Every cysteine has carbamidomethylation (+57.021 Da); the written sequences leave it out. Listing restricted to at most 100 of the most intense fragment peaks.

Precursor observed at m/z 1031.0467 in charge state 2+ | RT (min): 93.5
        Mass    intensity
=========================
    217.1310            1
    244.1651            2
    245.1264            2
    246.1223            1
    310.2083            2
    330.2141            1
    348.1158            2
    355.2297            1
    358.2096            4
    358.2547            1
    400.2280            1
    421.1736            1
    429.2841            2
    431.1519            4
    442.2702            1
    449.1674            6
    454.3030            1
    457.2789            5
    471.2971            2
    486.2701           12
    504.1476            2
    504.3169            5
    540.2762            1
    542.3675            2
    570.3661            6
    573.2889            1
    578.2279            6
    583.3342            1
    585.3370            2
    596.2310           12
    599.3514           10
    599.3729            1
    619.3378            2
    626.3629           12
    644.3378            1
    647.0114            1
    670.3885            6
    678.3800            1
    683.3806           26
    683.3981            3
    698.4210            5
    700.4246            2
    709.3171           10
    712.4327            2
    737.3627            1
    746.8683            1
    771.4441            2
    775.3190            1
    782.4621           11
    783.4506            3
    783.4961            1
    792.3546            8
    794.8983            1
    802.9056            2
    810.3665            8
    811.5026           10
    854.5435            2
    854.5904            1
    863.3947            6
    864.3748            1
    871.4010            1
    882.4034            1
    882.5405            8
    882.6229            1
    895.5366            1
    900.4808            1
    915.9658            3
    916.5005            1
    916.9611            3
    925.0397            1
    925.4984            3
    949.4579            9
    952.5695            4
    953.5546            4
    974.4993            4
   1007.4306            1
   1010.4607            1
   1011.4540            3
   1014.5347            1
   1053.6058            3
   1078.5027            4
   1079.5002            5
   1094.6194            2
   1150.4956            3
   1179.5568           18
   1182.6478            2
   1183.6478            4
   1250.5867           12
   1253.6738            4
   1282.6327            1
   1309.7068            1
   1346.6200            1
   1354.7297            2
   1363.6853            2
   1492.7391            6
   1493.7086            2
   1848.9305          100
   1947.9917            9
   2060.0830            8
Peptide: IVPFIQLATETNDDFLPK
Estimated probability: 99%
Other candidates: none found
Mods: none
Molecular formula: C96H149N21O29
Calculated mass: 2060.0830 Da
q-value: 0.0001
Fragment annotation: 217.13 (int(PF-28)), 244.17 (y2), 245.13 (int(PF)), 310.21 (b3), 355.23 (int(IQL)), 358.21 (int(PFI)), 429.28 (a4), 457.28 (b4), 486.27 (int(PFIQ)), 504.32 (y4), 542.37 (a5), 570.37 (b5), 599.35 (int(PFIQL)), 619.34 (y5), 670.39 (int(PFIQLA)), 698.42 (b6), 737.36 (y13-18^2+), 802.91 (y14^2+), 811.50 (b7), 854.54 (a8), 882.54 (b8), 915.97 (y16-18^2+), 949.46 (y8), 974.50 (y17^2+), 1078.50 (y9), 1079.50 (y9 isotope), 1094.62 (b10-18), 1179.56 (y10), 1250.59 (y11), 1309.71 (b12-18), 1363.69 (y12), 1848.93 (y16), 1947.99 (y17)

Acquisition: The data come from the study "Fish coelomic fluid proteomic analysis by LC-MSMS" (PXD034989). Proteins were subjected to digestion with trypsin. Instrument | timsTOF Pro.